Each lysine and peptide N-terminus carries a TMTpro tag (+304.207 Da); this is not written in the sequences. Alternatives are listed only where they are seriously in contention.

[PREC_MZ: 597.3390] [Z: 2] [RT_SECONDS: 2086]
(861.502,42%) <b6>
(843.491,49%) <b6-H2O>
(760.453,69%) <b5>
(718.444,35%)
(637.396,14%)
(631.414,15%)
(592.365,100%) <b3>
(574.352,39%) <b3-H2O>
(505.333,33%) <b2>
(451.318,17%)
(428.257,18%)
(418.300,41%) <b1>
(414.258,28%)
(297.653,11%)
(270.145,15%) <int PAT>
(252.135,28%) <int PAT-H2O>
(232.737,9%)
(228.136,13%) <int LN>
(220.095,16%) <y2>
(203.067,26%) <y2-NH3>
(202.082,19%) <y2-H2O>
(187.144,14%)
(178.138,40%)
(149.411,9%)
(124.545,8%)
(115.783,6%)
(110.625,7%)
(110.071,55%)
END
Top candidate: LSSPATLNS
P(correct): 99%
Modified residues: only the fixed ones
Calculated mass: 1192.6624 Da
Mass error: +0.9 ppm
Matched intensity: 63%
Cleavages seen: 6 of 8
Protein match: Trypsin (P00761)
Residues: 98-106
Measured neutral mass: 1192.663 Da
Residues whose order the peaks leave open: P4-A5, N8-S9

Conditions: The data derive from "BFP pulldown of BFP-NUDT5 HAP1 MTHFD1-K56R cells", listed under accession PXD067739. Origin (species): Homo sapiens. Conditions of this sample: strain: HAP1; material: cells; genotype: MTHFD1 K56R; extract: BFP pulldown. The digest was prepared with trypsin. The measurements used Orbitrap Fusion Lumos as the mass spectrometer and HCD for fragmentation.